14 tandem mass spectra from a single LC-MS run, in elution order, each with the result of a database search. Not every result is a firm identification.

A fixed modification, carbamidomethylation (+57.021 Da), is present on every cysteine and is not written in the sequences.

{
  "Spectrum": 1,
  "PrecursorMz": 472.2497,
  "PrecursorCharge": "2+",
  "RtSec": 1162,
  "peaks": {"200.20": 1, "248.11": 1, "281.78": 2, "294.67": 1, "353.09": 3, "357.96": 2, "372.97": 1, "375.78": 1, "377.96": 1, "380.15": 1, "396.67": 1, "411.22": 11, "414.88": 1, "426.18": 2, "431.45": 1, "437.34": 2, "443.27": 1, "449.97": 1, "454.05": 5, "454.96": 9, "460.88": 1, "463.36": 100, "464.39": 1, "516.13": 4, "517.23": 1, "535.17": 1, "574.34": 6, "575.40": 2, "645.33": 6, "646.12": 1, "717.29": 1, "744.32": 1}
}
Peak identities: y3 = 411.22, y4 = 574.34, y5 = 645.33, b4-NH3 = 353.09, b5-NH3 = 516.13, prec-H2O^2+ = 463.36, b5-NH3 M+1 = 517.23, y4 M+1 = 575.40
Match: QAVAYYTK (0.99)
PTMs: none
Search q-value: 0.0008

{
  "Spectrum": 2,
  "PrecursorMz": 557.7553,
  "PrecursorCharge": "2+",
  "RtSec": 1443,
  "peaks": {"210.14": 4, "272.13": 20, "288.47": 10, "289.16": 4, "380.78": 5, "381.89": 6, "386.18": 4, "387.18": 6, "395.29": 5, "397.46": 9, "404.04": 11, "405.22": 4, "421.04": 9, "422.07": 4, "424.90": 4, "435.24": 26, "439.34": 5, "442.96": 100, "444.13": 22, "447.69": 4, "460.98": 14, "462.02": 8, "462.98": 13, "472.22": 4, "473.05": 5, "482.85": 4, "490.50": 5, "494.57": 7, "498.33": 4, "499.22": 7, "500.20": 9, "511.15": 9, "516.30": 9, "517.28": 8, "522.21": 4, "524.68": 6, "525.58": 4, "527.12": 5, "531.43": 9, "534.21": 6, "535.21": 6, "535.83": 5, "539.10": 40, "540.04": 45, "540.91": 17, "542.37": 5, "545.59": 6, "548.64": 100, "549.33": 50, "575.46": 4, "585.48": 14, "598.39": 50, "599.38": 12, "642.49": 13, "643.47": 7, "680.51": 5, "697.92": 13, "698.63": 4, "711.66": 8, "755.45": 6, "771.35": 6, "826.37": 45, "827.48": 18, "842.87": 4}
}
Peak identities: y2 = 272.13, y3 = 435.24, y4 = 598.39, y6 = 826.37, b2 = 289.16, b3 = 404.04, b3-NH3 = 387.18, b4-H2O = 499.22, b4-NH3 = 500.20, prec-H2O^2+ = 548.64, b3 M+1 = 405.22, y4 M+1 = 599.38, y6 M+1 = 827.48
Match: CQDIYYPR (0.98)
PTMs: only the fixed ones
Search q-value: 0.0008

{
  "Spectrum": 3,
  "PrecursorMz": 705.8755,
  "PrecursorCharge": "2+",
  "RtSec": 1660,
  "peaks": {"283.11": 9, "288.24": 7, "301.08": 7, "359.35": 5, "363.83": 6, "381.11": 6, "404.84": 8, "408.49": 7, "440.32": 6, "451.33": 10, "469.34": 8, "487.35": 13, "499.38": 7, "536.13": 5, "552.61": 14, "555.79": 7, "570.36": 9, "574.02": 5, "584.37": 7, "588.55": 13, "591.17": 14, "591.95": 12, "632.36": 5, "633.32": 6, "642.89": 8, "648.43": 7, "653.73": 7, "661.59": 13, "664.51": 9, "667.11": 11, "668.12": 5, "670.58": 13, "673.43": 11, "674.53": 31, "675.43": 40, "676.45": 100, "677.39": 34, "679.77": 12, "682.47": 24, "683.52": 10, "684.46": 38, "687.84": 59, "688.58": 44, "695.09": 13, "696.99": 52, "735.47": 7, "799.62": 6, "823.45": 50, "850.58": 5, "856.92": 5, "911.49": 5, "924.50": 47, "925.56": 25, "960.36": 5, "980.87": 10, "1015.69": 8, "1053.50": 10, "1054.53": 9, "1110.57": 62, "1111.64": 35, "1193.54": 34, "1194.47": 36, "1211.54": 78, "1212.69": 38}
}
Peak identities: y2 = 288.24, y3 = 451.33, y5 = 676.45, y6 = 823.45, y7 = 924.50, y8 = 1053.50, y9 = 1110.57, y9^2+ = 555.79, y10 = 1211.54, y11^2+ = 670.58, b3 = 301.08, b5 = 487.35, b6 = 588.55, b7 = 735.47, b9 = 960.36, y11-H2O^2+ = 661.59, b3-H2O = 283.11, b5-H2O = 469.34, b6-H2O = 570.36, prec-H2O^2+ = 696.99, y5 M+1 = 677.39, y7 M+1 = 925.56, y9 M+1 = 1111.64, y10 M+1 = 1212.69
Match: AKTGETFPQYLR (0.99)
PTMs: none
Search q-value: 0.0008

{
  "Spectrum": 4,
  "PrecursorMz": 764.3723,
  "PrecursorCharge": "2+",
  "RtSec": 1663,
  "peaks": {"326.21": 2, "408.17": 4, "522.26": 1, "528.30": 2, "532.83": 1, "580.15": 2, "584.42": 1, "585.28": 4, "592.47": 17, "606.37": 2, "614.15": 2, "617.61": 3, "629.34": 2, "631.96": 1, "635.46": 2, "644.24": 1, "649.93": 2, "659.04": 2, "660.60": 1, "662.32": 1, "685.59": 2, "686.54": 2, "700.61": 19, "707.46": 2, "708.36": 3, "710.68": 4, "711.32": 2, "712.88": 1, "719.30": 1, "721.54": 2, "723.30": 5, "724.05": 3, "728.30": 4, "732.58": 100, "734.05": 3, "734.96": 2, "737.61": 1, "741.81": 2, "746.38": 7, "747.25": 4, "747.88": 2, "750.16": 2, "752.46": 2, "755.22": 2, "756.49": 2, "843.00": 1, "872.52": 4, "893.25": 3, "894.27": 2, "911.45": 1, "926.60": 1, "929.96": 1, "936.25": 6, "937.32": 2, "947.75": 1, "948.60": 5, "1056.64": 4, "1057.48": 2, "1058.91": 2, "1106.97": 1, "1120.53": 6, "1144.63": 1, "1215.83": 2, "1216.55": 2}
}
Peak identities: y5 = 592.47, y6 = 707.46, y8 = 948.60, y10 = 1120.53, y11^2+ = 617.61, b3 = 408.17, b5 = 580.15, b6 = 708.36, b8 = 936.25, b8 M+1 = 937.32
Match: M[+15.9949]FLGDQLDAAM[+15.9949]KR (0.90)
PTMs: oxidation on M1 and oxidation on M11
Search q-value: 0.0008

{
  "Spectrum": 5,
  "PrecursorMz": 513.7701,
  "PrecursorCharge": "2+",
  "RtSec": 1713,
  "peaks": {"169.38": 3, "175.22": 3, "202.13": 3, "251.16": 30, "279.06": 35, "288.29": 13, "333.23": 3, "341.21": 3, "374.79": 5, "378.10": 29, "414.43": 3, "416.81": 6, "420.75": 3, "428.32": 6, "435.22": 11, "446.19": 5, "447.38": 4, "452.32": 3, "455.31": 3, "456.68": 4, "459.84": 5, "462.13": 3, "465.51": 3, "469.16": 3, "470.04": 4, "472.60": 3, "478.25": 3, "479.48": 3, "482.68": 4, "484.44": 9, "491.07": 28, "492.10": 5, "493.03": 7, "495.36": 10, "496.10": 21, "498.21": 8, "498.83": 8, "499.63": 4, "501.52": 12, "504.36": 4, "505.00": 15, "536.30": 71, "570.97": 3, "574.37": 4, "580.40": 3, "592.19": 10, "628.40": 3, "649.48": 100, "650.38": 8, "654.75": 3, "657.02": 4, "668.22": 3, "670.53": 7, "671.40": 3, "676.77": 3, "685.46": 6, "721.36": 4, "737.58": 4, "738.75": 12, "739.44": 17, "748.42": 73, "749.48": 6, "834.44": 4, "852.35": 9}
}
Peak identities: y1 = 175.22, y2 = 288.29, y3 = 435.22, y4 = 536.30, y5 = 649.48, y6 = 748.42, b2 = 279.06, b3 = 378.10, b4 = 491.07, b5 = 592.19, b6 = 739.44, b7 = 852.35, b5-H2O = 574.37, b6-H2O = 721.36, b7-H2O = 834.44, a2 = 251.16, prec-H2O^2+ = 505.00, b4 M+1 = 492.10, y5 M+1 = 650.38, y6 M+1 = 749.48
Match: DYVITM[+15.9949]IR (0.99)
PTMs: oxidation on M6
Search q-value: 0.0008

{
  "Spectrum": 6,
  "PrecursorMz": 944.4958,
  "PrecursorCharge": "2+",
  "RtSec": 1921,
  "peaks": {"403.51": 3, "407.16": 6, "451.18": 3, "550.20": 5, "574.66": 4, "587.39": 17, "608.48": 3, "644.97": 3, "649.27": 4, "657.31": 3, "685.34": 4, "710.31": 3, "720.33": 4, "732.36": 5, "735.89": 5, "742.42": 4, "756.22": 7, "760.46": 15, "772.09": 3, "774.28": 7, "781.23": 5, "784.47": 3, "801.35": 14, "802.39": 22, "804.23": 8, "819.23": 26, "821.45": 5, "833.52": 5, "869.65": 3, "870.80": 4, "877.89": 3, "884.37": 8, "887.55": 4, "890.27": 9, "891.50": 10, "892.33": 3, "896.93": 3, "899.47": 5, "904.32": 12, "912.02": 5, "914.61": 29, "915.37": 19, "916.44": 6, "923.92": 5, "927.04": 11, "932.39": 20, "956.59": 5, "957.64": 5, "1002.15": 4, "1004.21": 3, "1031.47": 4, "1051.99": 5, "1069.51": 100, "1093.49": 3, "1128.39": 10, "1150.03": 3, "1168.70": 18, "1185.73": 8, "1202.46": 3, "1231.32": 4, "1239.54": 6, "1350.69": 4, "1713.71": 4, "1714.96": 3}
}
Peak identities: y7 = 760.46, y9 = 956.59, y10 = 1069.51, y11 = 1168.70, y12 = 1239.54, y16^2+ = 821.45, b3 = 407.16, b6 = 649.27, b7 = 720.33, b8 = 819.23, b9 = 932.39, b11 = 1128.39, b12 = 1185.73, b17 = 1713.71, y6-H2O = 685.34, y7-H2O = 742.42, y13-NH3 = 1350.69, b8-H2O = 801.35, b8-NH3 = 802.39, b9-H2O = 914.61, a9 = 904.32
Match: VFCGGQAVLPVGQSDVVR (0.99)
PTMs: only the fixed ones
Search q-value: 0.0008

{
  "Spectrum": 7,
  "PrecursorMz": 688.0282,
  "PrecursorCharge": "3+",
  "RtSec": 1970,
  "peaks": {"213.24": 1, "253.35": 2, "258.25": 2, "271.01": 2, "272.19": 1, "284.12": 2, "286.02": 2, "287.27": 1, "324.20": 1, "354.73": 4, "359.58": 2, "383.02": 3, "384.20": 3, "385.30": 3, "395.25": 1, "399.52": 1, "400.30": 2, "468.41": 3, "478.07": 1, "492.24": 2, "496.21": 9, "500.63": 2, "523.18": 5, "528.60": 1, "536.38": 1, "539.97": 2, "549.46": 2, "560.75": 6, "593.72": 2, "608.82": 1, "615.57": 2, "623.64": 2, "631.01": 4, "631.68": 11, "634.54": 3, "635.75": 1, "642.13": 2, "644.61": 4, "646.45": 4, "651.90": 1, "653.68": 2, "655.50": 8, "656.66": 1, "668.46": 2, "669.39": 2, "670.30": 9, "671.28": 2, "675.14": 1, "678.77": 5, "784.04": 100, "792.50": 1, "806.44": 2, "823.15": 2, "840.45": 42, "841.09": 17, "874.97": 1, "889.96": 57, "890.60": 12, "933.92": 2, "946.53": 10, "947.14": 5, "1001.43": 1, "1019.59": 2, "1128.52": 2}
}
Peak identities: y15^2+ = 784.04, y16^2+ = 840.45, y16^3+ = 560.75, y17^2+ = 889.96, y18^2+ = 946.53, y18^3+ = 631.68, b5 = 496.21, y6-NH3 = 670.30, a5 = 468.41, y6-NH3 M+1 = 671.28
Match: GLLVLPDGSSYEGSFAHGKK (0.90)
PTMs: none
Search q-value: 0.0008

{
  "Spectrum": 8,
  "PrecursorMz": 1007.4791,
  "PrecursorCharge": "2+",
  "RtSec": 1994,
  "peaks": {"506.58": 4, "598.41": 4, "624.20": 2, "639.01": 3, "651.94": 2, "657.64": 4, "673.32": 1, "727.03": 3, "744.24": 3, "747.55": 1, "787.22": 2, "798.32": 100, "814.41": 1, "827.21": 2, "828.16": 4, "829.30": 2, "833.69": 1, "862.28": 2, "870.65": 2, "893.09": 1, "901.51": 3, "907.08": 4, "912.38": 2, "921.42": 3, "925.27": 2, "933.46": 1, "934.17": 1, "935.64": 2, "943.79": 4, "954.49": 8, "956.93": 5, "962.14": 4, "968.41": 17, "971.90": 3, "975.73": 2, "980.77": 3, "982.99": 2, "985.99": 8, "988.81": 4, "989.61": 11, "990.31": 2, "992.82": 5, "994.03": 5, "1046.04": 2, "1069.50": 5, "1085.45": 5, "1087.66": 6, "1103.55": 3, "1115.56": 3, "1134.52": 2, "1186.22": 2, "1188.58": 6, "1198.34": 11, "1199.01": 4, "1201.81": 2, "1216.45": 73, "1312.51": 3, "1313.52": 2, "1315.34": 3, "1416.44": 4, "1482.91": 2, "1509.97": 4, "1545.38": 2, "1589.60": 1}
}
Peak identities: y6 = 798.32, y8 = 968.41, y9 = 1115.56, y11 = 1315.34, y12 = 1416.44, b5 = 598.41, b7 = 828.16, b10 = 1103.55, b11 = 1216.45, b10-H2O = 1085.45, b11-H2O = 1198.34, a11 = 1188.58, b7 M+1 = 829.30
Match: LLEIETEAM[+15.9949]GIPEM[+15.9949]DYK (0.99)
PTMs: oxidation on M9 and oxidation on M14
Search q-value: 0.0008

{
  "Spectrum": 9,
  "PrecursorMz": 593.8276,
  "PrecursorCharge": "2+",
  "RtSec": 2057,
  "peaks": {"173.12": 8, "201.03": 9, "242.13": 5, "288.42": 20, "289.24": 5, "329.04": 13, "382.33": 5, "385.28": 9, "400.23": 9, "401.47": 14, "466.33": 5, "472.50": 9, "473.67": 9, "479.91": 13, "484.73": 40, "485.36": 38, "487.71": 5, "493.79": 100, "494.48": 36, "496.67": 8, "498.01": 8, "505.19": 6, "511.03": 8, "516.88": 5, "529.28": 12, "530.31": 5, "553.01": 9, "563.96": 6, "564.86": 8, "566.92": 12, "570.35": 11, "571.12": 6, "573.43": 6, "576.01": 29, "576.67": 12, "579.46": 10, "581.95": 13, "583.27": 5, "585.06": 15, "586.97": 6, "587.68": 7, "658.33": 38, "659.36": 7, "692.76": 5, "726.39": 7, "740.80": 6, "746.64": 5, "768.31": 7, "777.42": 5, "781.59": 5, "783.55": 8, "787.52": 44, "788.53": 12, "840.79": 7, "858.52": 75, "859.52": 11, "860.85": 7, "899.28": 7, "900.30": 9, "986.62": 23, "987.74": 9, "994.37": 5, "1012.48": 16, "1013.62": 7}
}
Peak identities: y2 = 288.42, y3 = 401.47, y4 = 472.50, y6 = 658.33, y7 = 787.52, y8 = 858.52, y9 = 986.62, y9^2+ = 493.79, b2 = 201.03, b3 = 329.04, b4 = 400.23, b5 = 529.28, b10 = 1012.48, y5-NH3 = 570.35, b4-H2O = 382.33, b6-NH3 = 583.27, b8-H2O = 768.31, a2 = 173.12, prec-H2O^2+ = 585.06, b5 M+1 = 530.31, y6 M+1 = 659.36, y7 M+1 = 788.53, y8 M+1 = 859.52, y9 M+1 = 987.74, b10 M+1 = 1013.62
Match: SIQAEADALLR (0.99)
PTMs: none
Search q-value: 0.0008

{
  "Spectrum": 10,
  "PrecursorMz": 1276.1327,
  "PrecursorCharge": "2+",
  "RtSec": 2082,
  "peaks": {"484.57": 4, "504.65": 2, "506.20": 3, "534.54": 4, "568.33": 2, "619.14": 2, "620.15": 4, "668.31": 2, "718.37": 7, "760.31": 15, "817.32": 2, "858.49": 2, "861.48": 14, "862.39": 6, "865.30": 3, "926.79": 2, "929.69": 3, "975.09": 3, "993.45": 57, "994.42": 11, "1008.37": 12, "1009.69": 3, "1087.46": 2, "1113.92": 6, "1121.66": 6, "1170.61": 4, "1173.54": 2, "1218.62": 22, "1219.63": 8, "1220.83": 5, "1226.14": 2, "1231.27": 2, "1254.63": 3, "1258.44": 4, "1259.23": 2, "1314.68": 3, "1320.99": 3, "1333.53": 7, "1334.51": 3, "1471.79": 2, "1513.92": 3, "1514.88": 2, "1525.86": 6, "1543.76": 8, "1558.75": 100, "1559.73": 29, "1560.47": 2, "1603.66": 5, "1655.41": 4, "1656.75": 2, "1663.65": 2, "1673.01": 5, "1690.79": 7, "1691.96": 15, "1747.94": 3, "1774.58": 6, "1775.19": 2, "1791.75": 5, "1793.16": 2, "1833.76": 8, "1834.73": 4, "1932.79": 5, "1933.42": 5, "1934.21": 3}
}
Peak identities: y7 = 760.31, y8 = 861.48, y9 = 1008.37, y10 = 1121.66, y11 = 1218.62, y14 = 1558.75, y16 = 1833.76, y17 = 1932.79, b7 = 718.37, b9 = 993.45, b12 = 1333.53, b14 = 1543.76, b15 = 1690.79, b16 = 1791.75, y12-H2O = 1314.68, y15-NH3 = 1656.75, b14-H2O = 1525.86, y8 M+1 = 862.39, b9 M+1 = 994.42, b12 M+1 = 1334.51, y14 M+1 = 1559.73, y16 M+1 = 1834.73
Match: VILHGVVCDPENPLFTPEGCAAR (0.99)
PTMs: only the fixed ones
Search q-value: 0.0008

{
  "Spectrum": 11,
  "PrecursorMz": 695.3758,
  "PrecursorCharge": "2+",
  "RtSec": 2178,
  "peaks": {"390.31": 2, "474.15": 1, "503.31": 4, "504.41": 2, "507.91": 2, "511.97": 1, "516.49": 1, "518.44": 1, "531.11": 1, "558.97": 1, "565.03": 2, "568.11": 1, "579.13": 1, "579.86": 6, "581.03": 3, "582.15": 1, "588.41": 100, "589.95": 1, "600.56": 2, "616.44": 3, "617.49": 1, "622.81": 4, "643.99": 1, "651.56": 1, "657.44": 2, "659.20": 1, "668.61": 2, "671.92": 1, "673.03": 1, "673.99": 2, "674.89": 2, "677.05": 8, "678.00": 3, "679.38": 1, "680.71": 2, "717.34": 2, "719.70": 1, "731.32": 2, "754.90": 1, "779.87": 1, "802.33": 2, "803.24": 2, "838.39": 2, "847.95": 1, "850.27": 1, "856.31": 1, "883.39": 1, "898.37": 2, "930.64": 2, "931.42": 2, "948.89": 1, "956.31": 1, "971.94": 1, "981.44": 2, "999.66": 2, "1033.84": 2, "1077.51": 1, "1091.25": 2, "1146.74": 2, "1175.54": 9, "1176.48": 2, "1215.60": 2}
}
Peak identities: y7 = 802.33, y10 = 1175.54, b11 = 1215.60, b5 or y10^2+ = 588.41, y10 M+1 = 1176.48
Match: TLPFEANTDLLR (0.99)
PTMs: none
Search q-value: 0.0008

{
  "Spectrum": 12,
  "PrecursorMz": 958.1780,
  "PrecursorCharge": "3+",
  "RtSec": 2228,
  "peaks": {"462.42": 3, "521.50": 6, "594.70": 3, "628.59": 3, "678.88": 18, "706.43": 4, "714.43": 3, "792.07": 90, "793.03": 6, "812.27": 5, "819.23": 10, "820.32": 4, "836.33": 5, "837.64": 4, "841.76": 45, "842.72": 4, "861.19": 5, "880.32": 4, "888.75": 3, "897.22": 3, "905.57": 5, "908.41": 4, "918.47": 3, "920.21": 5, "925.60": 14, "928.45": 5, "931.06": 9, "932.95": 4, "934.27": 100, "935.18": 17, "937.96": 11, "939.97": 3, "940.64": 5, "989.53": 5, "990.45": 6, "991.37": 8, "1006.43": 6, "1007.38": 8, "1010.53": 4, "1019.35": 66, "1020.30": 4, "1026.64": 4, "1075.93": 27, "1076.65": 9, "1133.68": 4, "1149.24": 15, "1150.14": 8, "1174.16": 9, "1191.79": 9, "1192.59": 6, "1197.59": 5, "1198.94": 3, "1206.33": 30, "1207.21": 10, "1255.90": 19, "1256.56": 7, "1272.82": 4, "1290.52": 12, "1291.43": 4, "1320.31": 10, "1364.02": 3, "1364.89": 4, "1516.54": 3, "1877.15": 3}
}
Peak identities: y9^2+ = 521.50, y12^2+ = 678.88, y14^2+ = 792.07, y15^2+ = 841.76, y16^2+ = 905.57, y17^2+ = 934.27, y18^2+ = 990.45, y19^2+ = 1019.35, y20^2+ = 1075.93, y21^2+ = 1149.24, y22^2+ = 1206.33, y23^2+ = 1255.90, y23^3+ = 837.64, y25^3+ = 880.32, b5 = 462.42, b8 = 836.33, b10 = 1006.43, b13 = 1290.52, b26^2+ = 1364.02, b7-NH3 = 706.43, b8-NH3 = 819.23, b10-NH3 = 989.53, b8-NH3 M+1 = 820.32
Match: AYGAVNM[+15.9949]LGIGQVPEPAFSRPNDVLIK (0.99)
PTMs: oxidation on M7
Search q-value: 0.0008

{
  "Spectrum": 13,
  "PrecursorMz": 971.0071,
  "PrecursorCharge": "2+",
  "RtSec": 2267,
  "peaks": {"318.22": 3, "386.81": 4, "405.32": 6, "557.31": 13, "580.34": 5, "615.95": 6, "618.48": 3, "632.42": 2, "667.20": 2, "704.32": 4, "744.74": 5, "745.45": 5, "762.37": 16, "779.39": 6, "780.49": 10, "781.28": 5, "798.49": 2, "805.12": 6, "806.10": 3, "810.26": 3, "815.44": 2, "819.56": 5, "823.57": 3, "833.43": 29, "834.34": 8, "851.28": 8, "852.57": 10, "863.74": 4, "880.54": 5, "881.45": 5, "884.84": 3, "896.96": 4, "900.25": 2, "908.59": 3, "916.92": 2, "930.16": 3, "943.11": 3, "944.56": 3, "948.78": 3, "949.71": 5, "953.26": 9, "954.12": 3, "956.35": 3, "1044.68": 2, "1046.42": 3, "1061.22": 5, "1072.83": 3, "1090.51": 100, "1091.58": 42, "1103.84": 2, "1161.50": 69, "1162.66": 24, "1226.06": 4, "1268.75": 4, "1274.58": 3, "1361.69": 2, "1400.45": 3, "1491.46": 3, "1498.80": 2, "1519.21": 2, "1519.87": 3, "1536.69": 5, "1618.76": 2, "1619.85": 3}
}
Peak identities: y6 = 704.32, y7 = 851.28, b12 = 1090.51, y16^2+ or y7-H2O = 833.43, b12 M+1 = 1091.58
Match: GFASQGMGGSIPFIAM[+15.9949]LLK (0.40)

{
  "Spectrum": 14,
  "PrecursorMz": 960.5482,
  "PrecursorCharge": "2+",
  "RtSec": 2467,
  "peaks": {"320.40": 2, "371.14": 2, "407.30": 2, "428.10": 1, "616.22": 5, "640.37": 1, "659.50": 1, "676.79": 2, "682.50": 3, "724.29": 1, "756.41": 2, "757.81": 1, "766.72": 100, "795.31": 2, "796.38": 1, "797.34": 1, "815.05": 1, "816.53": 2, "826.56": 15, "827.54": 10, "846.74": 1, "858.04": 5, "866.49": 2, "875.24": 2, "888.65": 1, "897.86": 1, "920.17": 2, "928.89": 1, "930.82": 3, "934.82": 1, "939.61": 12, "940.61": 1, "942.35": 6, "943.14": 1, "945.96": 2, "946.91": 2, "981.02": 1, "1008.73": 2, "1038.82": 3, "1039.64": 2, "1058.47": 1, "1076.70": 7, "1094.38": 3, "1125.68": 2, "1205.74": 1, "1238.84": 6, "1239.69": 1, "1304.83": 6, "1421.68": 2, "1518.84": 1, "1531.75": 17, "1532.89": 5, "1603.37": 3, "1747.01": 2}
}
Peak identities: y6 = 616.22, y8 = 826.56, y9 = 939.61, y10 = 1038.82, y11 = 1125.68, y12 = 1238.84, y15 = 1531.75, y15^2+ = 766.72, y17^2+ = 866.49, b7 = 682.50, b8 = 795.31, b13 = 1304.83, b11-H2O = 1076.70, b8 M+1 = 796.38, y9 M+1 = 940.61, y10 M+1 = 1039.64, y12 M+1 = 1239.69, y15 M+1 = 1532.89
Match: STTVPPVLSVLPLPSDAAR (0.90)
PTMs: none
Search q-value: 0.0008

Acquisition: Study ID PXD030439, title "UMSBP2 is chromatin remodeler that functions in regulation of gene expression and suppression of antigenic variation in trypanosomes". The sample was taken from Trypanosoma brucei. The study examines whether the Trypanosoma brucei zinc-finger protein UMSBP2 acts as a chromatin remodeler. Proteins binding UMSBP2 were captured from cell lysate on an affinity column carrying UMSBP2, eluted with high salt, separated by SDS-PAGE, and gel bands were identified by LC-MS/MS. Recorded for this sample: material: cell lysate; treatment: affinity pull-down with TbUMSBP2 bait; extract: high-salt eluate, SDS-PAGE gel band, tryptic digest. The protease used was trypsin. Spectra from LTQ Orbitrap, fragmentation method CID. MS2 resolution: low (0.5 m/z tolerance).